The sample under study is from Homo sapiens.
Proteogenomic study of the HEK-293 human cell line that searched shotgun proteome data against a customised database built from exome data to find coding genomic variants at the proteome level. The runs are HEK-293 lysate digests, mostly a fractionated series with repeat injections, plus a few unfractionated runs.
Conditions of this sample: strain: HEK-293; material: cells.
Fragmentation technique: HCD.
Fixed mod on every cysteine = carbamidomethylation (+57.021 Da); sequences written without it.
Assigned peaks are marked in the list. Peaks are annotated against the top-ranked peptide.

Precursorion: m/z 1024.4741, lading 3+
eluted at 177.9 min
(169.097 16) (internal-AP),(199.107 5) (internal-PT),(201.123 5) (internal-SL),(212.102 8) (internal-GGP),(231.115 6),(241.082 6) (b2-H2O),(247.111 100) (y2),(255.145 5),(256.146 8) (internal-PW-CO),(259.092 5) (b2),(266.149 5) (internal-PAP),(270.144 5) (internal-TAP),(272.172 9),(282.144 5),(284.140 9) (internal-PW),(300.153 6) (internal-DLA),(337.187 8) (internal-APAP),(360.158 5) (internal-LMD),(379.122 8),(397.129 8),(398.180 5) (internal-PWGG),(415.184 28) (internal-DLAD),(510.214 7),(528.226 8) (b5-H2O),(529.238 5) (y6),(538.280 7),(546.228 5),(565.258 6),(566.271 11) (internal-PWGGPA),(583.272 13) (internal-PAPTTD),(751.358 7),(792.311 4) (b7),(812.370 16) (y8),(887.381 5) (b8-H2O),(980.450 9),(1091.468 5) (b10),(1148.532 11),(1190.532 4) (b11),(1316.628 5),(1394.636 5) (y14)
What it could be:
1. EESSLMDLADVFTAPAPAPTTDPWGGPAPM, probable, 90%
Mods: none; Molecular formula: C136H203N31O46S2; Mass error: +2.1 ppm; Share of listed intensity explained: 76%; Source protein: Epsin-1 (EPN1, Q9Y6I3); Position in protein: 253-282; Measured neutral mass: 3070.400 Da; Order not shown by the fragments: S3-D7, L8-D10, F12-A16, P17-D22, P23-W24, G25-A28, P29-M30